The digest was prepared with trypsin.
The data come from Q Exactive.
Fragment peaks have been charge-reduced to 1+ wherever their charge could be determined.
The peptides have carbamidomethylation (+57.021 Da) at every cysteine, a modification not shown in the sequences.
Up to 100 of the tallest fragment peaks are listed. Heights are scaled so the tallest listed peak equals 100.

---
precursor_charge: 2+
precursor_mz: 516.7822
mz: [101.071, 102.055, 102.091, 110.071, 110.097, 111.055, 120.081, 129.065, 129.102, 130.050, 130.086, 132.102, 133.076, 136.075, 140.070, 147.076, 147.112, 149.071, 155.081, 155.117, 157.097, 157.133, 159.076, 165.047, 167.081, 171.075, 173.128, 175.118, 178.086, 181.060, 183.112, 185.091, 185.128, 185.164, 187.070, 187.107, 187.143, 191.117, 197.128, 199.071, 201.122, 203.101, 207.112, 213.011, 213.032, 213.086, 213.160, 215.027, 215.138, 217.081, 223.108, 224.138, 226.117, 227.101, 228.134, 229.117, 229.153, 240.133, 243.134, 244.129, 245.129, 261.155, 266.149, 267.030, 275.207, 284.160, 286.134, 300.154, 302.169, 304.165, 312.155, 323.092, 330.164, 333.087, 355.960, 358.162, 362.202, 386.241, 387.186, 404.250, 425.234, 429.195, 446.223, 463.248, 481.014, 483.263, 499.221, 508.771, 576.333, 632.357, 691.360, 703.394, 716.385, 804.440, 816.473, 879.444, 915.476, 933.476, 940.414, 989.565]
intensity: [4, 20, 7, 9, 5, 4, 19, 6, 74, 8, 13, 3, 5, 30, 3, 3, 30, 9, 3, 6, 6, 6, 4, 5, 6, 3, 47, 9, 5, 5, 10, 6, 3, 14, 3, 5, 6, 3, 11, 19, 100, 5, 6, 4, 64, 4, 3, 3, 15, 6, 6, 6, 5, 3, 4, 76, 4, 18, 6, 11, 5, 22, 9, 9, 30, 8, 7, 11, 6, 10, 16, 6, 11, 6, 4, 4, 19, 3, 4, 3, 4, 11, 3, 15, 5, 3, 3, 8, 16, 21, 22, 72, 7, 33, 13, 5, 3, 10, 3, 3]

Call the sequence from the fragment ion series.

Precursor: m/z 516.7822; charge: 2+; neutral mass: 1031.550 Da.

y series (read from the C-terminus; start 19.018, water plus a proton):
y1 147.112: +128.094 = K
y2 275.207: +128.095 = K
y3 404.250: +129.043 = E
y5 632.357: +228.107 = a gap consistent with D + L/I, or E + V, or M + P
y6 703.394: +71.037 = A
y7 816.473: +113.079 = L/I
The gap from the last y ion to the whole peptide (MH+) is 216.08, which corresponds to a gap consistent with D + T, or E + S

From the N-terminus, the b series, with one proton (1.007) as its origin:
b1 130.050: +129.043 = a gap consistent with E
b2 217.081: +87.031 = S
b3 330.164: +113.083 = L/I

So far the sequence reads [129.043]SLA[228.107]EKK, with masses in place of the unread parts. L stands for leucine or isoleucine, which have the same mass.

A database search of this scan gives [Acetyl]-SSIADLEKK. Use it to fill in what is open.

- [Acetyl]-S: calculated 129.043, observed 129.043
- DL: calculated 228.111, observed 228.107
Whole peptide: calculated 1031.550 Da, measured 1031.550.

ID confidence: very high, 99%
Peak annotations: 102.055 = a_1, 129.102 = y_1-H2O, 130.050 = b_1, 130.086 = y_1-NH3, 147.112 = y_1, 199.071 = b_2-H2O, 217.081 = b_2, 275.207 = y_2, 300.154 = int(IAD), 302.169 = a_3, 312.155 = b_3-H2O, 330.164 = b_3, 358.162 = int(DLE), 386.241 = y_3-H2O, 387.186 = int(SIAD), 404.250 = y_3, 429.195 = int(ADLE), 632.357 = y_5, 703.394 = y_6, 816.473 = y_7